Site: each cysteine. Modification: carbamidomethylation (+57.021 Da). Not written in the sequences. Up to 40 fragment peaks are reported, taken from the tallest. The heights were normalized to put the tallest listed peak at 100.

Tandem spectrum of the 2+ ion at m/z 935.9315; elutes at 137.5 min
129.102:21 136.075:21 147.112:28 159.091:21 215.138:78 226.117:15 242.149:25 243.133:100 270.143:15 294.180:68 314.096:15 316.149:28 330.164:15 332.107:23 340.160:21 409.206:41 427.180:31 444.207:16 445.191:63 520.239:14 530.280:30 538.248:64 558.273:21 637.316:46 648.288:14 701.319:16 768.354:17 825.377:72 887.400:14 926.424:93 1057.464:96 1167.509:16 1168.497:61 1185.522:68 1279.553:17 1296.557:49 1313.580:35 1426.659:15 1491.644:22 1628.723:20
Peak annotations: 147.112 is y1 +K, 294.180 is y2 +F, 409.206 is y3 +D, 538.248 is y4 +E, 637.316 is y5 +V, 768.354 is y6 +M, 825.377 is y7 +G, 926.424 is y8 +T, 1057.464 is y9 +M, 1185.522 is y10 +Q, 1313.580 is y11 +Q, 1426.659 is y12 +L, 1628.723 is y14 +SD, 243.133 is b2 +LE, 330.164 is b3 +S, 445.191 is b4 +D, 558.273 is b5 +L, 129.102 is y1-18, 520.239 is y4-18, 1167.509 is y10-18, 1168.497 is y10-17, 1296.557 is y11-17, 648.288 is y11-18^2, 427.180 is b4-18, 215.138 is a2, 530.280 is a5, 242.149 is internal LQ, 314.096 is internal ESD-18, 316.149 is internal SDL, 332.107 is internal ESD, 444.207 is internal SDLQ
Best hit: LESDLQQMTGMVEDFK
Estimated probability: 99%
Chemical formula: C79H127N19O29S2
Theoretical neutral mass: 1869.8489 Da
Precursor mass error: -0.2 ppm
Share of listed intensity explained: 89%
Backbone bonds with an ion: 14 of 15
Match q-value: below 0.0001
From protein: Keratin, type II cytoskeletal 8-like (LOC115583920, A0A671XHD7)
Species: Sparus aurata
Observed mass: 1869.848 Da
Order not shown by the fragments: L1-E2

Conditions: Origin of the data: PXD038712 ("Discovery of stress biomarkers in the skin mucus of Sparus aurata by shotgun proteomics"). The sample derives from Sparus aurata. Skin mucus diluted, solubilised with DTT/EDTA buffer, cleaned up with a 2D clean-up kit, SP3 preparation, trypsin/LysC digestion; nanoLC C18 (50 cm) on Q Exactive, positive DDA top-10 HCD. The sample: material: skin mucus; treatment: hypoxia. Proteolytic enzyme: trypsin. Acquired on Q Exactive.